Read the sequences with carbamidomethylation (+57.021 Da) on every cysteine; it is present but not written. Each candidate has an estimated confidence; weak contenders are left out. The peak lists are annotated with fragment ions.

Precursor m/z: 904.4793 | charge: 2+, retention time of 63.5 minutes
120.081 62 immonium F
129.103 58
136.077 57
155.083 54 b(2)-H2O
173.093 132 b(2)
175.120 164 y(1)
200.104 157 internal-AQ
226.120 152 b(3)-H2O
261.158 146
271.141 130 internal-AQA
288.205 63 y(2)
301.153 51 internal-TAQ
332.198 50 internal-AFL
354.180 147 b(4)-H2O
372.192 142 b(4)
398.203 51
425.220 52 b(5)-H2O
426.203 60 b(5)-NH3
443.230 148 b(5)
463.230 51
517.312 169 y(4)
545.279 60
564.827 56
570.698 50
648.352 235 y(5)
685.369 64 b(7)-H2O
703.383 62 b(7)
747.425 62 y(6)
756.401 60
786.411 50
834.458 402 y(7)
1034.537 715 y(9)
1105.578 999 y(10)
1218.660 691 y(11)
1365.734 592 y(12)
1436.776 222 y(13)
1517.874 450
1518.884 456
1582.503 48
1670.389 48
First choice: ATAQAFLAEASVMTQLR (secure)
Mods: none
Formula: C78H130N22O25S
Calculated mass: 1806.9298 Da
Precursor error: +7.9 ppm
Source protein: Tyrosine-protein kinase CSK (CSK, P41240)
Residues: 228-244
Stretches of unproven order: A1-T2, A3-Q4, E9-A10, T14-Q15

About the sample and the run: The sample under study is from Homo sapiens. Fragmentation | HCD.